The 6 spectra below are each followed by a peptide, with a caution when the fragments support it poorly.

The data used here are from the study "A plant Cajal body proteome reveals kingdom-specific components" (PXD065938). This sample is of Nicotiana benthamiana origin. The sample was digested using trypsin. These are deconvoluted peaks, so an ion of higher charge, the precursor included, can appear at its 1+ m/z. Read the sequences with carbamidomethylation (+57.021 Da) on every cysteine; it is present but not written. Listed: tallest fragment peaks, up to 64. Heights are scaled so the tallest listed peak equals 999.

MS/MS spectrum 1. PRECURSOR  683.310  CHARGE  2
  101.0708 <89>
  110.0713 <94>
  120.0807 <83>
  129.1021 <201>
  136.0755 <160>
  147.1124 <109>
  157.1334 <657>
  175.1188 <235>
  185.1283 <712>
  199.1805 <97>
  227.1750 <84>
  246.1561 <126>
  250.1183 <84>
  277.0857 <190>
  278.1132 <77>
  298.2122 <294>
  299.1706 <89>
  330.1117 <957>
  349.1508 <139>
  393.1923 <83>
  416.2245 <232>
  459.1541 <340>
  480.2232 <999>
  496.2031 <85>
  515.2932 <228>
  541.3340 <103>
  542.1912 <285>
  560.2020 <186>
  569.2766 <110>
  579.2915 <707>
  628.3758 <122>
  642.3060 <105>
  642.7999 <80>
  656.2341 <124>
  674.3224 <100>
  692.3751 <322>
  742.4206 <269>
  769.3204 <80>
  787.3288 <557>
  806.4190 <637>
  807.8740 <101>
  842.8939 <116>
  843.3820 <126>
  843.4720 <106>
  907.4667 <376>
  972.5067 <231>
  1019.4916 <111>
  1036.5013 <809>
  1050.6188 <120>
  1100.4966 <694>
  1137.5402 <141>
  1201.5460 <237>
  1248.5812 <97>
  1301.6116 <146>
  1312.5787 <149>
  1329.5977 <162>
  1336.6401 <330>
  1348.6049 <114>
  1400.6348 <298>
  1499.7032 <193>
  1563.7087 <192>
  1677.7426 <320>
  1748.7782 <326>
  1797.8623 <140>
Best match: [-17.0265]-QAM[+15.9949]ETNLVSM[+15.9949]AR
Estimated probability: 0.99
Share of listed intensity explained: 53% | Stretches of unproven order: Q1-M3
Labelled peaks:
101.07 → imm. Q
175.12 → y_1
246.16 → y_2
277.09 → int M[+15.9949]E
330.11 → b_3
393.19 → y_3
416.22 → y_4-CH4SO
459.15 → b_4
480.22 → y_4
496.20 → b_5-CH4SO
515.29 → y_5-CH4SO
542.19 → b_5-H2O
560.20 → b_5
579.29 → y_5
628.38 → y_6-CH4SO
656.23 → b_6-H2O
692.38 → y_6
742.42 → y_7-CH4SO
769.32 → b_7-H2O
787.33 → b_7
806.42 → y_7
843.47 → y_8-CH4SO
907.47 → y_8
972.51 → y_9-CH4SO
1019.49 → y_9-NH3
1036.50 → y_9

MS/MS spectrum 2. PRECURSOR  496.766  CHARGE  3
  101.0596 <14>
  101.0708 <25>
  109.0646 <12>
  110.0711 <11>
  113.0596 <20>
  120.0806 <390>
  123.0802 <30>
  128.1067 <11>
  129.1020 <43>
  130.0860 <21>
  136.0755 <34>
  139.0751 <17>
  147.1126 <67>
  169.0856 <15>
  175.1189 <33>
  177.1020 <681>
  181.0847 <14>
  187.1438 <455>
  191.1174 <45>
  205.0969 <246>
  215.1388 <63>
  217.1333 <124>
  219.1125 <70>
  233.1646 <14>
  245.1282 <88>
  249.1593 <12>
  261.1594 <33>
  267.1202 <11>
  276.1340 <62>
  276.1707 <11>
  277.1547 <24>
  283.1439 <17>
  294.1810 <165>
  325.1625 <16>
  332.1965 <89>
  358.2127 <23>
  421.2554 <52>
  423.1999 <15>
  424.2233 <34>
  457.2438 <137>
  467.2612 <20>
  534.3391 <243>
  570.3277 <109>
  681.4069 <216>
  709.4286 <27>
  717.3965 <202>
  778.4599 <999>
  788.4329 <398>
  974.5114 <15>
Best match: unknown

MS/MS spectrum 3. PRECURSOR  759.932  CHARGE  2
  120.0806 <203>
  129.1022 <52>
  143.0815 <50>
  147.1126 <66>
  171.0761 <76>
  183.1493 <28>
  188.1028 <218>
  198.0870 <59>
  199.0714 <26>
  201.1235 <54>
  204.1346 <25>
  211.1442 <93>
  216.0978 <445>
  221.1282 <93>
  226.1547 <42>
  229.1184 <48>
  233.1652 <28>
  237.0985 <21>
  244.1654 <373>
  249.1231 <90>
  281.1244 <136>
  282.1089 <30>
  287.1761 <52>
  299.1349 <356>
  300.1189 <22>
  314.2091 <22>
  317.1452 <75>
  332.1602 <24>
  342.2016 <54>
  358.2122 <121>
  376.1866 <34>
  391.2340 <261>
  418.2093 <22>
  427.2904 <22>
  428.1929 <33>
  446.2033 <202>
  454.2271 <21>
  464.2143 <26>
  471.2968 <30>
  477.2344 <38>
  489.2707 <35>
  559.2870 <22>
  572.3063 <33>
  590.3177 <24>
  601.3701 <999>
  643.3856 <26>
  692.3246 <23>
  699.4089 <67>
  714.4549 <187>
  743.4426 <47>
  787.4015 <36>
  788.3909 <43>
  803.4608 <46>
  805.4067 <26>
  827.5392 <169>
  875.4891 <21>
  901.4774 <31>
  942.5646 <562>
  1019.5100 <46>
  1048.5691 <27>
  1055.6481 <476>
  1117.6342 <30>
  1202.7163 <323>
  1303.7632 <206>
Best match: unidentified

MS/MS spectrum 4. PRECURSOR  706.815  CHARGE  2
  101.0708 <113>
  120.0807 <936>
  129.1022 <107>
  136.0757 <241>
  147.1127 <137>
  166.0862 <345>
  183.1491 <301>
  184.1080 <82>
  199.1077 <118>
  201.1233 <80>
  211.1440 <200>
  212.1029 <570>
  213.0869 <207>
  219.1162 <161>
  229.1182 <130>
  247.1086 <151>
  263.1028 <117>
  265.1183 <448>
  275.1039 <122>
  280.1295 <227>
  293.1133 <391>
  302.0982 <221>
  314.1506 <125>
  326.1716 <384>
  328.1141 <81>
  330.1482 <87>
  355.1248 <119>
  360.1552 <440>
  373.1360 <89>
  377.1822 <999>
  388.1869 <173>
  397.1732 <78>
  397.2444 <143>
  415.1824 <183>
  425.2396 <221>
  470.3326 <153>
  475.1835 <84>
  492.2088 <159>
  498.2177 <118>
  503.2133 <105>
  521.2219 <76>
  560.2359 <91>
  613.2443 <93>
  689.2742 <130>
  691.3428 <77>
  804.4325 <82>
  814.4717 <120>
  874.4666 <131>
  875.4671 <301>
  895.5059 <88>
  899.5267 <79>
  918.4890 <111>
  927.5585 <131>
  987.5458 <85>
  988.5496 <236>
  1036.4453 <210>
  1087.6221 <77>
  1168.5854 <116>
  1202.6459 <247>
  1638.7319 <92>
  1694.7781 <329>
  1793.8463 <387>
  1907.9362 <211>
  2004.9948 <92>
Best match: no reliable match

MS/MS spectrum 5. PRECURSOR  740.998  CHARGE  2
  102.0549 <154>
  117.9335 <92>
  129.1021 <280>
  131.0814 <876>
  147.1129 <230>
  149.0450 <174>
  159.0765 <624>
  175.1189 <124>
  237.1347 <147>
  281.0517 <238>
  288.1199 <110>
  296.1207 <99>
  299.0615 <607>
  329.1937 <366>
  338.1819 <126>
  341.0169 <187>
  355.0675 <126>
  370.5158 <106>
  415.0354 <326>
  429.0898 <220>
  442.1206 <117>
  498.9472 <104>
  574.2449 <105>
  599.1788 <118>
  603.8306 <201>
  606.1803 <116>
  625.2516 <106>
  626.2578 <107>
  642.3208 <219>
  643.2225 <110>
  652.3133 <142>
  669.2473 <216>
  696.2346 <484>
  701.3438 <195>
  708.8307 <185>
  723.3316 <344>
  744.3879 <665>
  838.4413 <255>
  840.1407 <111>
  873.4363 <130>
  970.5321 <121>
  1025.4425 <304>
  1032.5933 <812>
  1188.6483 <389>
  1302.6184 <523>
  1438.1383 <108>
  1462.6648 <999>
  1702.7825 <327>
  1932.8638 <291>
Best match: unassigned

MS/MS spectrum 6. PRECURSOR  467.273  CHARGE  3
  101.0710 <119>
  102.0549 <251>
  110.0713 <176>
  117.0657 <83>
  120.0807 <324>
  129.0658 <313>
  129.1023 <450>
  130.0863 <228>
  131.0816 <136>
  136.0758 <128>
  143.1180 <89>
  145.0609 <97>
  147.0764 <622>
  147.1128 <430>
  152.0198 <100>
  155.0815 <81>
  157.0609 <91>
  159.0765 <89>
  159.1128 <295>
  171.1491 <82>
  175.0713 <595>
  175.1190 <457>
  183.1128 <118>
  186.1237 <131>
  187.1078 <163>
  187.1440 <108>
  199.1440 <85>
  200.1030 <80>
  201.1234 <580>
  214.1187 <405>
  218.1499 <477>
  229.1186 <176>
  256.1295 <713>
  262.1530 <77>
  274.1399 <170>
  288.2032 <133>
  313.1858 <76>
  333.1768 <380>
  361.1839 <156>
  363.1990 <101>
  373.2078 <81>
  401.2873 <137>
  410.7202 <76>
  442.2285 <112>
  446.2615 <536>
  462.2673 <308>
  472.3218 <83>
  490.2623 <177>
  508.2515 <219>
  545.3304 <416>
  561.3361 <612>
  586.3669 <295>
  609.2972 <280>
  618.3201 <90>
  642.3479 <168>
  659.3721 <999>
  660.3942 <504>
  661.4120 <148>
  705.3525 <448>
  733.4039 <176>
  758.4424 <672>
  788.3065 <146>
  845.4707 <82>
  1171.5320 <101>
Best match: not identified